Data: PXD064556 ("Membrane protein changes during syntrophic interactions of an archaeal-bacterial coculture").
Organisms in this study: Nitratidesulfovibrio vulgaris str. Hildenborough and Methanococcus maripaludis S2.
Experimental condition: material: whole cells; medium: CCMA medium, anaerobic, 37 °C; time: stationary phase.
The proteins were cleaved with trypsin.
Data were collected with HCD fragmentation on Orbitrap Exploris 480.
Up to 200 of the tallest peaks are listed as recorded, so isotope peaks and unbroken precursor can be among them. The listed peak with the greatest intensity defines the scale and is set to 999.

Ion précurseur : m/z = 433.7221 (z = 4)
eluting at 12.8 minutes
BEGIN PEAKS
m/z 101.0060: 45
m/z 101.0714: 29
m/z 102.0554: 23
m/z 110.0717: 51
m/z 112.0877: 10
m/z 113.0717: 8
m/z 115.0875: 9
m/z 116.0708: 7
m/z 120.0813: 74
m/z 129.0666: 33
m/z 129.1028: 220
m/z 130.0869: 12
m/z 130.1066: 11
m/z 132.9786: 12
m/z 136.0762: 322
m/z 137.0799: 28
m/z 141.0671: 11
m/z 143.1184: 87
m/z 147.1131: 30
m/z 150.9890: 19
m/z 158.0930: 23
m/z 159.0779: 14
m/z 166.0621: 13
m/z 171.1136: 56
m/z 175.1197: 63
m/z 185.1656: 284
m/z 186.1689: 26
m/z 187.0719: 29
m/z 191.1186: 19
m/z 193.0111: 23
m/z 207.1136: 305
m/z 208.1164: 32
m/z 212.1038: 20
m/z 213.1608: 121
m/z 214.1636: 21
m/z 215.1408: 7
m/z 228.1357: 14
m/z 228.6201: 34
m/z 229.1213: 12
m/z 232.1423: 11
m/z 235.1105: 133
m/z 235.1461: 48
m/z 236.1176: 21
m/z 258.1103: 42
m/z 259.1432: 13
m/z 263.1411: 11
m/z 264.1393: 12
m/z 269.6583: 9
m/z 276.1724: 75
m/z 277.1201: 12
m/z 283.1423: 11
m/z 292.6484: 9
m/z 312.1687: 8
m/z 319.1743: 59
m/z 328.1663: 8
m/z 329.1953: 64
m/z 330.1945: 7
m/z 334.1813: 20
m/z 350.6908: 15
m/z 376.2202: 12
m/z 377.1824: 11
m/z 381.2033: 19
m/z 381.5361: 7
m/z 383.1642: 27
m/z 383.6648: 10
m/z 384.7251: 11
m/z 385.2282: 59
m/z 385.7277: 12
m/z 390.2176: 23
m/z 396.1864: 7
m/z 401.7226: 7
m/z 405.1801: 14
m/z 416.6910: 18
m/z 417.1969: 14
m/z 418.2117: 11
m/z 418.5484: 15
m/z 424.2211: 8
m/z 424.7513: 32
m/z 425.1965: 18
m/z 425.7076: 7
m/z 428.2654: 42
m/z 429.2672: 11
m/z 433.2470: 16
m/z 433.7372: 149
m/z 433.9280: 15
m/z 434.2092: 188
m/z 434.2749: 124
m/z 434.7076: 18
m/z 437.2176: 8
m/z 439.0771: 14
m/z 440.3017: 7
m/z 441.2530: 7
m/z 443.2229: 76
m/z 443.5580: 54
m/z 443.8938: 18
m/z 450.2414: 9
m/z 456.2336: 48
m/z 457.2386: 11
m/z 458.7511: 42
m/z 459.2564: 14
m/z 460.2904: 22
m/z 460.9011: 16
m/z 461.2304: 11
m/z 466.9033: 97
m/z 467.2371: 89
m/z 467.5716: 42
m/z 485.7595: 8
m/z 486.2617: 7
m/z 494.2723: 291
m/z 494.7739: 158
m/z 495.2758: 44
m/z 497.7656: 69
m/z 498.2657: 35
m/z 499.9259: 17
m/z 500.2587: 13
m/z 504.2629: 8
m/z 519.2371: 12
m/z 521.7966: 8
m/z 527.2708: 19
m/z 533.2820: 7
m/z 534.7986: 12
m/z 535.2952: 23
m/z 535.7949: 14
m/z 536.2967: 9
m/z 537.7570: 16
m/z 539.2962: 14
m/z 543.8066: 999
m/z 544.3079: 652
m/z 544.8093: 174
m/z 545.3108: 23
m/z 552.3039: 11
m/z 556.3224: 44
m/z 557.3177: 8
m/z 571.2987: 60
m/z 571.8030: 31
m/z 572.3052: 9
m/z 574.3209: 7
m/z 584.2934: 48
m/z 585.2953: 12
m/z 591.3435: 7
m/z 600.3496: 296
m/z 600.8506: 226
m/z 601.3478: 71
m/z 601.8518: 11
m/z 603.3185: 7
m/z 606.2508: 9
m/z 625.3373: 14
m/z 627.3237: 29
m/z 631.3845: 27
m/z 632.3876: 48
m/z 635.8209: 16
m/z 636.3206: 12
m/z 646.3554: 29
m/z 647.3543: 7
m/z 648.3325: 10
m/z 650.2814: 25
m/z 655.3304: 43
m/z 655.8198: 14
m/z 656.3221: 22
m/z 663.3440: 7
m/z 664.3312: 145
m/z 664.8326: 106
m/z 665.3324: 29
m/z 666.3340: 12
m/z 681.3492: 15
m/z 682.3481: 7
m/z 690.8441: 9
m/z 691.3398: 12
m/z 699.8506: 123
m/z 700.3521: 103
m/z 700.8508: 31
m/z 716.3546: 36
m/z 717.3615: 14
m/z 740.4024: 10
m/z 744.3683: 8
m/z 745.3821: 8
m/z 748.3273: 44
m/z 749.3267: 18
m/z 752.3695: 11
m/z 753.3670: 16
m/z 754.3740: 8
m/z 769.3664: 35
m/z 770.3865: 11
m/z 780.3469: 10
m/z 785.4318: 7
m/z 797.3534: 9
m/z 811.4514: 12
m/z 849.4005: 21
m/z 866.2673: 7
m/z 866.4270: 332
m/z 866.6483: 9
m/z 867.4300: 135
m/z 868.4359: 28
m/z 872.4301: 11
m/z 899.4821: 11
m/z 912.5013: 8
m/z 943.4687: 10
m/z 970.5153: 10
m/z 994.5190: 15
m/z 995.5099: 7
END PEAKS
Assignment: AYVAGEFKPNAGAHSGR, 99%
Chemical formula: C76H114N24O23 | Error: +6.0 ppm | Source protein: Sulfite reductase, dissimilatory-type subunit alpha (dsvA, P45574) | Protein positions: 253-269 | Protein's organism: Nitratidesulfovibrio vulgaris | Order not fixed by the main ion series: A1-Y2
Identified fragments: 102.0554 immonium E, 110.0717 immonium H, 112.0877 immonium R-NH3, 120.0813 immonium F, 136.0762 immonium Y, 137.0799 immonium Y+i, 158.0930 y1-NH3, 175.1197 y1, 207.1136 a2, 208.1164 a2+i, 228.1357 int(VAG), 228.6201 y4²⁺, 229.1213 y4²⁺+i, 232.1423 y2, 235.1105 b2, 258.1103 int(AGE), 264.1393 y5²⁺, 283.1423 int(PNA), 292.6484 y6²⁺, 319.1743 y3, 328.1663 y7²⁺, 334.1813 b3, 381.2033 y11³⁺, 381.5361 y11³⁺+i, 405.1801 int(AGEF), 424.2211 y12³⁺, 443.2229 y13³⁺, 443.5580 y13³⁺+i, 443.8938 y13³⁺+2i, 456.2336 y4, 457.2386 y4+i, 466.9033 y14³⁺, 467.2371 y14³⁺+i, 467.5716 y14³⁺+2i, 497.7656 y10²⁺, 498.2657 y10²⁺+i, 499.9259 y15³⁺, 500.2587 y15³⁺+i, 527.2708 y5, 571.2987 y11²⁺, 571.8030 y11²⁺+i, 572.3052 y11²⁺+2i, 584.2934 y6, 585.2953 y6+i, 635.8209 y12²⁺, 636.3206 y12²⁺+i, 655.3304 y7, 655.8198 y13-NH3²⁺, 656.3221 y13-NH3²⁺+i, 664.3312 y13²⁺, 664.8326 y13²⁺+i, 665.3324 y13²⁺+2i, 690.8441 y14-H2O²⁺, 691.3398 y14-NH3²⁺, 699.8506 y14²⁺, 700.3521 y14²⁺+i, 700.8508 y14²⁺+2i, 769.3664 y8, 849.4005 y9-NH3, 866.4270 y9, 867.4300 y9+i, 868.4359 y9+2i, 994.5190 y10